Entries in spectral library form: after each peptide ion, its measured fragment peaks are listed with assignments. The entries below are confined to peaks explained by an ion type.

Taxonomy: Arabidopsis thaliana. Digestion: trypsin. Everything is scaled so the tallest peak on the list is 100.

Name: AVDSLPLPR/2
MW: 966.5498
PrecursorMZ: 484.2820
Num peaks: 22
143.117 29 a(2)
158.092 1 y(1)-NH3
171.112 14 b(2)
175.118 6 y(1)
201.122 2 int SL
203.065 2 int DS
215.102 1 int VD
255.143 13 y(2)-NH3
272.170 8 y(2)
286.138 5 b(3)
298.138 5 int DSL-H2O
316.148 2 int DSL
355.159 10 b(4)-H2O
373.169 6 b(4)
440.248 2 y(8)-NH3++
465.284 3 y(4)-NH3
468.243 2 b(5)-H2O
482.306 100 y(4)
595.391 6 y(5)
682.420 29 y(6)
779.439 2 y(7)-H2O
797.446 82 y(7)
Probability correct: 0.99

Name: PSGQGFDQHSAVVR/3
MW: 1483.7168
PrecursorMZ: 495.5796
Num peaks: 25
145.060 6 int SG
157.097 36 a(2)
175.118 49 y(1)
177.101 4 int GF-CO
185.090 12 b(2)
186.086 10 int GQ
205.096 4 int GF
243.108 8 int GQG
273.118 6 int SGQ
274.186 10 y(2)
330.139 5 int SGQG
373.257 12 y(3)
389.714 31 y(7)-H2O++
444.292 28 y(4)
531.329 100 y(5)
558.283 11 y(10)++
613.803 16 y(11)-NH3++
650.366 9 y(6)-H2O
668.384 62 y(6)
685.829 9 y(13)-NH3++
694.336 41 y(13)++
778.417 15 y(7)-H2O
796.443 34 y(7)
911.462 50 y(8)
1115.556 43 y(10)
Probability correct: 0.99

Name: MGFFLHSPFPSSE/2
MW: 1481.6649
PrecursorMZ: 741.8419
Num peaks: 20
148.061 18 y(1)
157.097 10 int SP-CO
185.092 19 int SP
189.070 6 b(2)
217.082 19 y(2)-H2O
235.092 46 y(2)
254.114 20 int PSS-H2O
272.123 9 int PSS
322.126 14 y(3)
336.136 18 b(3)
338.184 9 int LHS
401.163 10 y(4)-H2O
419.178 100 y(4)
485.250 11 int FLHS
733.349 33 b(6)
820.387 54 b(7)
917.445 14 b(8)
1036.515 24 a(9)
1046.488 14 b(9)-H2O
1064.501 98 b(9)
Probability correct: 0.99

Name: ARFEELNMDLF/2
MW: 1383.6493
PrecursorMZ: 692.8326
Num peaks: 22
166.087 8 y(1)
201.124 8 int DL-CO
211.120 2 b(2)-NH3
228.133 2 int LN
229.118 4 int DL
246.090 3 int NM
247.075 6 int MD
277.118 2 int FE
279.170 7 y(2)
361.116 4 int NMD
375.218 1 b(3)
430.721 1 b(7)++
504.258 3 b(4)
545.243 1 b(9)-NH3++
633.299 15 b(5)
746.380 13 b(6)
860.426 34 b(7)
963.477 6 a(8)
991.474 3 b(8)
1089.470 5 b(9)-NH3
1106.493 100 b(9)
1219.572 8 b(10)
Probability correct: 0.99

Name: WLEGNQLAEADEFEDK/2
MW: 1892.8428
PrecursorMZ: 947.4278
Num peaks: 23
159.090 36 immonium W
262.139 25 y(2)
272.176 99 a(2)
300.171 38 b(2)
373.171 11 y(3)-H2O
391.179 13 y(3)
429.214 10 b(3)
538.249 21 y(4)
600.274 14 b(5)
649.283 12 y(5)-H2O
667.294 29 y(5)
711.306 15 b(6)-NH3
728.336 14 b(6)
782.321 40 y(6)
853.356 57 y(7)
938.914 14 precursor-NH3++
982.402 49 y(8)
1053.442 100 y(9)
1166.528 73 y(10)
1277.565 14 y(11)-NH3
1294.566 19 y(11)
1465.654 77 y(13)
1594.680 79 y(14)
Probability correct: 0.99

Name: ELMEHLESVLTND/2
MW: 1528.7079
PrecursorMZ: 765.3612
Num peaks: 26
215.138 25 a(2)
216.097 22 int TN
231.060 23 y(2)-NH3
243.133 11 b(2)
248.087 44 y(2)
332.107 28 y(3)-NH3
349.133 26 y(3)
380.191 7 int EHL
445.192 12 y(4)-NH3
462.216 12 y(4)
612.278 9 a(5)
622.261 15 b(5)-H2O
640.275 30 b(5)
725.364 8 a(6)
735.343 4 b(6)-H2O
753.356 38 b(6)
864.388 17 b(7)-H2O
882.394 43 b(7)
951.419 57 b(8)-H2O
969.427 46 b(8)
1040.501 11 a(9)
1050.488 100 b(9)-H2O
1068.499 48 b(9)
1163.579 9 b(10)-H2O
1181.581 42 b(10)
1264.615 16 b(11)-H2O
Probability correct: 0.99